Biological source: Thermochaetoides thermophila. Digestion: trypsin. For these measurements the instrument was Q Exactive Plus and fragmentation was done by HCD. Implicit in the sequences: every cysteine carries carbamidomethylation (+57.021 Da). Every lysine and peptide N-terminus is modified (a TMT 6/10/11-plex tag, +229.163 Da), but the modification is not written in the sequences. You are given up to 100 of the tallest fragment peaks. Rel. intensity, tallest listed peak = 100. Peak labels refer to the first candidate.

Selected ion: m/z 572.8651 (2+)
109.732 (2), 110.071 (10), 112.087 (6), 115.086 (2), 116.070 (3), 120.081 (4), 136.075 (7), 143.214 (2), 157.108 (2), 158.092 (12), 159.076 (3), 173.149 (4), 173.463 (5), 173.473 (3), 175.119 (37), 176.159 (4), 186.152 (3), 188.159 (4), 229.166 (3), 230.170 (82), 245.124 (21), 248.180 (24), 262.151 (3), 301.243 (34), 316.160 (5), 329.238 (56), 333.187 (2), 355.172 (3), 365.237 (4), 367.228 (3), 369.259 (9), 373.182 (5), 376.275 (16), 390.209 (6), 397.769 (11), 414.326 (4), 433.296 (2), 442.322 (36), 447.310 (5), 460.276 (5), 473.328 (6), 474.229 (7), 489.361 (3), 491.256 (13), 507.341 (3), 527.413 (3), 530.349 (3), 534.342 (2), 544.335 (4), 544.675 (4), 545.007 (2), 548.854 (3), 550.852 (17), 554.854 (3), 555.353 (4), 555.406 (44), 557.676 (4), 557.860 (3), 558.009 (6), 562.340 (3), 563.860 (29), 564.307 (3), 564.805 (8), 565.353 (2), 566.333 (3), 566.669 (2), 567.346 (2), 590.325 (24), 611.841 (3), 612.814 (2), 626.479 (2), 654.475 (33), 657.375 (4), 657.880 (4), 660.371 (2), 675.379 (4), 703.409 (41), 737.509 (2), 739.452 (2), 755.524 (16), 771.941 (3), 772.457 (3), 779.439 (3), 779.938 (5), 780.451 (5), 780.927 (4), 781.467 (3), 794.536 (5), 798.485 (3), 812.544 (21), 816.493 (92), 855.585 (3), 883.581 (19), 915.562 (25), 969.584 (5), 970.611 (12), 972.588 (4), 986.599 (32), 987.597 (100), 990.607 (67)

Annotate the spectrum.
175.119 is y1, 262.151 is y2, 333.187 is y3, 390.209 is y4, 491.256 is y5, 590.325 is y6, 703.409 is y7, 816.493 is y8, 329.238 is b1, 442.322 is b2, 555.406 is b3, 654.475 is b4, 755.524 is b5, 812.544 is b6, 883.581 is b7, 970.611 is b8, 157.108 is y1-18, 158.092 is y1-17, 245.124 is y2-17, 316.160 is y3-17, 373.182 is y4-17, 474.229 is y5-17, 798.485 is y8-18, 737.509 is b5-18, 794.536 is b6-18, 301.243 is a1, 414.326 is a2, 527.413 is a3, 626.479 is a4, 855.585 is a7, 563.860 is parent-18^2, 159.076 is int(TG), 112.087 is imm R-17, 230.170 is tag ion

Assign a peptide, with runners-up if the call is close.
  VIIVTGASR (confidence 0.99)